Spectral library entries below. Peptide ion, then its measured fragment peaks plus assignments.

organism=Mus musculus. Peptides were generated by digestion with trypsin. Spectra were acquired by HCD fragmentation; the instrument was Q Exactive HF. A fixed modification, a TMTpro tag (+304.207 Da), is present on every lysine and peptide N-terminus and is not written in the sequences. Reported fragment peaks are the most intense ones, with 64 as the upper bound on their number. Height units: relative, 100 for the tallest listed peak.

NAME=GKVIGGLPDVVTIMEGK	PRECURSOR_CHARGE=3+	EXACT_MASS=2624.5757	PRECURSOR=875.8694
m/z (Th) | int | Ion
101.072 | 6 | 
110.072 | 4 | 
136.076 | 4 | 
159.092 | 4 | 
187.145 | 5 | internal TI-CO
213.088 | 13 | internal PD
215.140 | 4 | internal TI
230.171 | 20 | 
232.178 | 5 | 
233.181 | 9 | 
305.215 | 14 | tag ion
312.156 | 17 | internal PDV
388.288 | 9 | 
411.225 | 5 | internal PDVV
433.310 | 5 | y1-H2O
447.308 | 10 | b3²⁺
451.321 | 22 | y1
494.262 | 6 | 
503.850 | 15 | b4²⁺
507.340 | 4 | 
508.343 | 50 | y2
532.363 | 6 | b5²⁺
548.375 | 6 | 
560.371 | 5 | 
560.872 | 38 | b6²⁺
565.364 | 4 | 
600.335 | 22 | 
602.915 | 5 | 
603.417 | 30 | 
616.913 | 9 | 
617.415 | 62 | b7²⁺
619.375 | 5 | y3-H2O
637.387 | 33 | y3
656.878 | 9 | 
698.397 | 4 | 
707.401 | 4 | 
722.954 | 14 | 
723.455 | 100 | b9²⁺
758.992 | 13 | 
767.361 | 5 | 
768.428 | 51 | y4
771.429 | 4 | 
771.933 | 4 | 
772.487 | 6 | 
772.990 | 37 | b10²⁺
794.541 | 6 | b2
822.525 | 19 | b11²⁺
864.043 | 33 | b12-H2O²⁺
873.049 | 6 | b12²⁺
881.512 | 19 | y5
893.610 | 8 | b3
982.560 | 24 | y6
1006.695 | 9 | b4
1045.688 | 3 | 
1072.688 | 4 | 
1073.684 | 5 | 
1081.629 | 10 | y7
1120.738 | 11 | b6
1180.698 | 4 | y8
1205.828 | 9 | a7
1233.822 | 17 | b7
1284.768 | 5 | 
1392.778 | 8 | y10
1445.906 | 3 | b9
Estimated probability: 99%

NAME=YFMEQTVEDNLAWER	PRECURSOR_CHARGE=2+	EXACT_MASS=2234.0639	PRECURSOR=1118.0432
m/z (Th) | int | Ion
159.092 | 9 | imm(W)
175.120 | 40 | y1
230.171 | 22 | 
232.178 | 4 | 
233.181 | 7 | 
305.215 | 47 | tag ion
355.596 | 6 | 
361.199 | 25 | 
374.273 | 4 | 
420.242 | 4 | 
440.284 | 15 | a1
451.321 | 6 | 
468.279 | 38 | b1
473.216 | 6 | y3-NH3
487.358 | 100 | 
490.243 | 12 | y3
515.353 | 86 | 
561.281 | 10 | y4
587.353 | 7 | a2
615.349 | 15 | b2
619.286 | 13 | 
660.302 | 3 | 
674.365 | 4 | y5
727.435 | 28 | 
746.389 | 15 | b3
747.425 | 3 | 
788.408 | 64 | y6
840.518 | 6 | 
875.433 | 10 | b4
903.437 | 16 | y7
929.405 | 7 | 
946.430 | 31 | 
975.990 | 11 | 
1003.494 | 7 | b5
1032.479 | 7 | y8
1104.538 | 7 | b6
1131.546 | 7 | y9
1174.645 | 8 | 
1175.649 | 10 | 
1203.612 | 7 | b7
1232.592 | 7 | y10
1288.730 | 7 | 
1337.625 | 8 | 
1342.642 | 4 | y11-H2O
1343.628 | 4 | y11-NH3
1360.649 | 10 | y11
1393.641 | 9 | 
1394.646 | 27 | 
1422.413 | 7 | 
1489.697 | 7 | y12
1506.729 | 18 | 
1507.731 | 61 | 
1620.732 | 7 | y13
1718.806 | 17 | 
1719.810 | 73 | 
1767.805 | 16 | y14
1929.936 | 4 | 
2059.998 | 4 | 
2073.007 | 11 | 
2074.035 | 17 | 
2074.948 | 9 | 
2077.014 | 8 | 
2078.949 | 10 | 
2079.935 | 14 | 
Estimated probability: 99%

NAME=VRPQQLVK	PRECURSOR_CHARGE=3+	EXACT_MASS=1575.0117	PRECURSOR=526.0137
m/z (Th) | int | Ion
110.072 | 14 | 
115.087 | 10 | 
175.120 | 5 | 
226.119 | 16 | 
230.171 | 16 | 
233.181 | 9 | 
290.185 | 5 | 
294.198 | 5 | 
302.832 | 7 | 
305.215 | 9 | tag ion
354.178 | 10 | internal PQQ
376.289 | 5 | a1
404.283 | 15 | b1
443.286 | 5 | 
448.770 | 5 | b5-NH3²⁺
451.321 | 41 | y1
457.281 | 5 | b5²⁺
467.262 | 5 | internal PQQL
499.827 | 20 | 
513.824 | 18 | b6²⁺
515.331 | 11 | 
534.323 | 5 | 
543.360 | 42 | b2-NH3
550.391 | 28 | y2
563.360 | 15 | b7²⁺
572.365 | 10 | 
663.475 | 12 | y3
672.429 | 10 | 
673.933 | 10 | 
678.397 | 17 | 
699.435 | 10 | 
701.440 | 12 | 
707.450 | 11 | 
707.948 | 52 | 
708.448 | 61 | 
709.954 | 70 | 
785.499 | 5 | b4
896.530 | 9 | b5-NH3
986.595 | 4 | 
998.647 | 14 | a6
1016.646 | 12 | y6
1026.648 | 7 | b6
1097.717 | 25 | a7
1125.706 | 14 | b7
1143.721 | 10 | 
1182.715 | 5 | 
1183.714 | 5 | 
1189.732 | 5 | 
1190.737 | 9 | 
1236.726 | 12 | 
1244.748 | 12 | 
1246.752 | 5 | 
1251.754 | 11 | 
1253.752 | 84 | 
1255.747 | 53 | 
1261.775 | 100 | 
1263.783 | 49 | 
1265.791 | 39 | 
1267.785 | 15 | 
1281.743 | 14 | 
1284.745 | 12 | 
1289.772 | 17 | 
1291.768 | 5 | 
1293.784 | 8 | 
Estimated probability: 99%